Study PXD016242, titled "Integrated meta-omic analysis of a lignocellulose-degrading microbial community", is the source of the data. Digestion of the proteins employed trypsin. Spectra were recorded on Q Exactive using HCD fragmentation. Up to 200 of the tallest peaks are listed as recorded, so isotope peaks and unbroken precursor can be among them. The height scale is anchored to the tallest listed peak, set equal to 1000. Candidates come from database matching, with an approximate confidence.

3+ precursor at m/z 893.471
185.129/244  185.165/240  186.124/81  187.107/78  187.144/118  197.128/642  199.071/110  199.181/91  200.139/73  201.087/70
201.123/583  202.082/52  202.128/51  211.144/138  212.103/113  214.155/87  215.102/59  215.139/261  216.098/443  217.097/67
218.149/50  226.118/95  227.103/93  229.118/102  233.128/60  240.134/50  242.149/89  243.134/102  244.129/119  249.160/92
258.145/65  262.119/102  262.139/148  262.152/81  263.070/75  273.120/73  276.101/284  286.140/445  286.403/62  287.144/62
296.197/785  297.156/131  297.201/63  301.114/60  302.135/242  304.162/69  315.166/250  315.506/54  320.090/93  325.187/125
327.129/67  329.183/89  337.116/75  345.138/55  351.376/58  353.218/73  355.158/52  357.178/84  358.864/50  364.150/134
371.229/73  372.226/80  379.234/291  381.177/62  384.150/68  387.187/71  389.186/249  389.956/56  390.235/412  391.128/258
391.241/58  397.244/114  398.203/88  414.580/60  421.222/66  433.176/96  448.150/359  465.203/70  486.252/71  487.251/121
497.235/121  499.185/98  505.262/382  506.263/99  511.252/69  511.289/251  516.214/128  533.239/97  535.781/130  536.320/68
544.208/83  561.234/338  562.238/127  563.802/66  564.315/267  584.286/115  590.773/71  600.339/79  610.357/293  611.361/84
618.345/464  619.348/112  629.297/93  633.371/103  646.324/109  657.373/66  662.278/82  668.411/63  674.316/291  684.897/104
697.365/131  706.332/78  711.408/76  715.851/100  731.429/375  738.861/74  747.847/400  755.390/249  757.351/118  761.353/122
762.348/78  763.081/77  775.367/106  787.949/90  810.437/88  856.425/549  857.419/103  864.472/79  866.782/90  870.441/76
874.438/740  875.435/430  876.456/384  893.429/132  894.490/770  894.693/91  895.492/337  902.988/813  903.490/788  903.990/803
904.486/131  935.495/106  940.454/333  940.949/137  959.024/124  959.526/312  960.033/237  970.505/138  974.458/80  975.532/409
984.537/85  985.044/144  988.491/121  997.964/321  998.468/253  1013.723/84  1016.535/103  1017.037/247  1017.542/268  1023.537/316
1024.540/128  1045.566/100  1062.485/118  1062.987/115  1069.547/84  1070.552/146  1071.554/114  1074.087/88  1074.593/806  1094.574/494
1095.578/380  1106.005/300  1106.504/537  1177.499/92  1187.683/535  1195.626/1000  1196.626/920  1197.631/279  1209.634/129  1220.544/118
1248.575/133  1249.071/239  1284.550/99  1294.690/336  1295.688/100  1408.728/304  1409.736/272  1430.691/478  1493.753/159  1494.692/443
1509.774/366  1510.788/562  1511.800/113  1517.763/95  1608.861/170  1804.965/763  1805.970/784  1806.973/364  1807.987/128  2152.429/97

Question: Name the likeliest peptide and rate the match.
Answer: VTLGDM(+15.99)QIPVVTNVTAEYIIDKDK (very high)

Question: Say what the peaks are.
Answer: 262.14 is y_2; 390.24 is y_3; 505.26 is y_4; 618.35 is y_5; 731.43 is y_6; 1023.54 is y_8; 1094.57 is y_9; 1195.63 is y_10; 1294.69 is y_11; 1408.73 is y_12; 1509.77 is y_13; 755.39 is y_13^2; 1608.86 is y_14; 1804.97 is y_16; 902.99 is y_16^2; 959.53 is y_17^2; 201.12 is b_2; 371.23 is b_4; 486.25 is b_5; 761.35 is b_7; 874.44 is b_8; 1070.55 is b_10; 244.13 is y_2-H2O; 372.23 is y_3-H2O; 187.11 is y_3-NH3^2; 487.25 is y_4-H2O; 600.34 is y_5-H2O; 296.20 is b_3-H2O; 353.22 is b_4-H2O; 810.44 is b_8-CH4SO; 856.43 is b_8-H2O; 286.14 is LGD internal; 297.16 is VTN-H2O internal; 302.14 is TAE internal; 315.17 is VTN internal; 320.09 is GDM(+15.99) internal; 364.15 is AEY internal; 387.19 is TLGD internal; 389.19 is M(+15.99)QI internal; 391.13 is DM(+15.99)Q internal; 397.24 is PVVT internal; 433.18 is LGDM(+15.99) internal; 448.15 is GDM(+15.99)Q internal; 511.29 is PVVTN internal; 610.36 is PVVTNV internal; 202.13 is b_2+i; 287.14 is LGD internal+i; 297.20 is b_3-H2O+i; 391.24 is y_3+i; 506.26 is y_4+i; 611.36 is PVVTNV internal+i; 619.35 is y_5+i; 875.44 is b_8+i; 903.49 is y_16^2+i; 903.99 is y_16^2+2i; 904.49 is y_16^2+3i; 960.03 is y_17^2+i; 1024.54 is y_8+i; 1071.55 is b_10+i; 1095.58 is y_9+i; 1196.63 is y_10+i; 1197.63 is y_10+2i; 1295.69 is y_11+i; 1409.74 is y_12+i; 1510.79 is y_13+i; 1511.80 is y_13+2i; 1805.97 is y_16+i; 1806.97 is y_16+2i; 1807.99 is y_16+3i